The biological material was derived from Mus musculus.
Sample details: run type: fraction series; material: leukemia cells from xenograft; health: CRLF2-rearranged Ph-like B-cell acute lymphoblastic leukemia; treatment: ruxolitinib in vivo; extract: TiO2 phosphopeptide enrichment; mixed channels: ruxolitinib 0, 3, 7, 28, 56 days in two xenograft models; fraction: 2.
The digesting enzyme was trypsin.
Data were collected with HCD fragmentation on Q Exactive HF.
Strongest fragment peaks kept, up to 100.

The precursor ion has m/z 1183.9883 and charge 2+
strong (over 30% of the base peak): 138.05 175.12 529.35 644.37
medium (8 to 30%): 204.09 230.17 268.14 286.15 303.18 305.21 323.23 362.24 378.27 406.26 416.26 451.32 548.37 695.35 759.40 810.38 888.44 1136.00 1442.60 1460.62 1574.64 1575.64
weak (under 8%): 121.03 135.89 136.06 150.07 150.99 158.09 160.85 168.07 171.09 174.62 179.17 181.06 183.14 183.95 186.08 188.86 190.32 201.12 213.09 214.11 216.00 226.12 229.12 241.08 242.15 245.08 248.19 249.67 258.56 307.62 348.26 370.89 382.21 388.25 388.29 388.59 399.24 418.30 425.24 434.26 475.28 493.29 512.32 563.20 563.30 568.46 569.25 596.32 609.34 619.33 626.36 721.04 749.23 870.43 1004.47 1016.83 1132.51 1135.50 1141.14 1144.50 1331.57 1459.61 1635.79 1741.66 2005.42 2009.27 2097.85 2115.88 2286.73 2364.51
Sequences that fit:
1. [+304.2071]-TSSDDES[+79.9663]EEDEDDLLQR [99%]
Elemental formula: C84[13C]7H145N22[15N]2O47P
Monoisotopic mass: 2365.9607 Da
Precursor mass error: +0.6 ppm
Backbone bonds with an ion: 12 of 16
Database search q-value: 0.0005
Residues whose order the peaks leave open: S3-D4, E6-E8, E9-D10
Annotated peaks: 175.12 (y1), 303.18 (y2), 416.26 (y3), 529.35 (y4), 644.37 (y5), 759.40 (y6), 888.44 (y7), 1132.51 (y9), 406.26 (b1), 493.29 (b2), 695.35 (b4), 810.38 (b5), 158.09 (y1-NH3), 286.15 (y2-NH3), 399.24 (y3-NH3), 512.32 (y4-NH3), 626.36 (y5-H2O), 870.43 (y7-H2O), 1459.61 (y12-H3PO4), 1574.64 (y13-H3PO4), 475.28 (b2-H2O), 378.27 (a1), 201.12 (int(DL-CO)), 229.12 (int(DL)), 242.15 (int(LQ)), 245.08 (int(DE)), 305.21 (tag ion), 1575.64 (y13-H3PO4 M+1)